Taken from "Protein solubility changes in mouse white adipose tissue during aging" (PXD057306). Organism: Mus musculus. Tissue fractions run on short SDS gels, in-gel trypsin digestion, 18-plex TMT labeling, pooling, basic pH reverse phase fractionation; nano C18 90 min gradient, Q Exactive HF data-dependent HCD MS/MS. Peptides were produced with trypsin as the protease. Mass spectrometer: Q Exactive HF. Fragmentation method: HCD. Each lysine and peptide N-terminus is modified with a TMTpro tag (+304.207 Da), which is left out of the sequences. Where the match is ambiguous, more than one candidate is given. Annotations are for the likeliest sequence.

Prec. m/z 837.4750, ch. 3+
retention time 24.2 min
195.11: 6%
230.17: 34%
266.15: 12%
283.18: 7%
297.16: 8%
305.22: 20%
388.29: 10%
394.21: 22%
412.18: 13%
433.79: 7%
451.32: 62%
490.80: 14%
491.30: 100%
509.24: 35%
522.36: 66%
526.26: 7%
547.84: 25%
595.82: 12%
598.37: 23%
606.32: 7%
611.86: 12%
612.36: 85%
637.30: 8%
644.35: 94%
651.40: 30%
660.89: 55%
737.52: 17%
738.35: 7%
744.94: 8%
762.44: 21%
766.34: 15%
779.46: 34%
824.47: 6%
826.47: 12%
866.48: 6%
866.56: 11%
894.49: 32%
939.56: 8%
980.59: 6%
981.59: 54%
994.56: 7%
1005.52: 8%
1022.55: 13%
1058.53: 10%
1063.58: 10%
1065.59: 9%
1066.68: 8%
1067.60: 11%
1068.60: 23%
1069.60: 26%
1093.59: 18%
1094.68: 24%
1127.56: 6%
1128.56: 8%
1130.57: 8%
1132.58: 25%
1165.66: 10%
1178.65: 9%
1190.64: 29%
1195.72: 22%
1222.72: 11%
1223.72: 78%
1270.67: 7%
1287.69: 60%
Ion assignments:
  451.32 y1 +K
  522.36 y2 +A
  651.40 y3 +E
  779.46 y4 +Q
  894.49 y5 +D
  1022.55 y6 +Q
  1093.59 y7 +A
  1190.64 y8 +P
  595.82 y8++
  1287.69 y9 +P
  644.35 y9++
  737.52 b1 +K
  866.56 b2 +E
  433.79 b2++
  981.59 b3 +D
  491.30 b3++
  1094.68 b4 +L
  547.84 b4++
  1223.72 b5 +E
  612.36 b5++
  660.89 b6++ +P
  744.94 b8++ +PA
  866.48 b10++ +QD
  762.44 y4-NH3
  1005.52 y6-NH3
  1270.67 y9-NH3
  1066.68 a4
  1195.72 a5
  195.11 int PP
  266.15 int PPA
  297.16 int PAQ
  394.21 int PPAQ
  412.18 int PAQD
  509.24 int PPAQD
  637.30 int PPAQDQ
  305.22 intact tag
Candidate peptides:
  KEDLEPPAQDQEAK [0.99]
Error: +7.4 ppm; Backbone bonds with an ion: 13 of 13; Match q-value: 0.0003; Taxon: Mus musculus; Neutral mass: 2509.403 Da